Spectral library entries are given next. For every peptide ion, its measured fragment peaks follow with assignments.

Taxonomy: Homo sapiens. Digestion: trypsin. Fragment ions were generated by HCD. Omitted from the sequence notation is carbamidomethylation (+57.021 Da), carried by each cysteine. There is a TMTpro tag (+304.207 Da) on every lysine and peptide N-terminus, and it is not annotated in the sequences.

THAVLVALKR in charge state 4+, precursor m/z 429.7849
110.071 100 H immonium
111.055 8
120.081 5
143.118 9 int. AV-CO
171.113 6 int. AV
175.119 17 y_1
185.165 7 int. VL-CO
209.103 4 int. HA
213.159 6 int. VL
236.154 6
249.162 4
250.152 9
258.167 61
263.159 8 b_2-H2O^2+
272.164 71 b_2^2+
284.196 5 int. AVL
293.686 7
305.215 9 tag ion
307.683 37 b_3^2+
343.220 8
357.218 14 b_4^2+
362.236 9
378.268 6 a_1
388.252 11
388.288 3
396.275 5 y_4^2+
405.284 3
406.263 48 b_1
413.759 5 b_5^2+
420.243 6
437.624 3 y_9^3+
445.809 13 y_5^2+
451.322 3
502.351 29 y_6^2+
515.326 4 a_2
543.321 16 b_2
551.885 21 y_7^2+
567.309 5
587.404 21 y_8^2+
590.395 5 y_2-NH3
614.358 8 b_3
651.382 3
655.933 3 y_9^2+
713.426 3 b_4
729.474 3
730.474 3
733.482 3
734.488 4
774.519 4 y_4-NH3
841.561 3
842.559 7
846.567 6
847.571 8
848.576 8
940.626 3
941.627 6
942.625 7
945.635 6
946.637 7
947.642 8
1012.664 6
1013.664 6
1016.671 4
1017.676 7
Assignment confidence: 0.99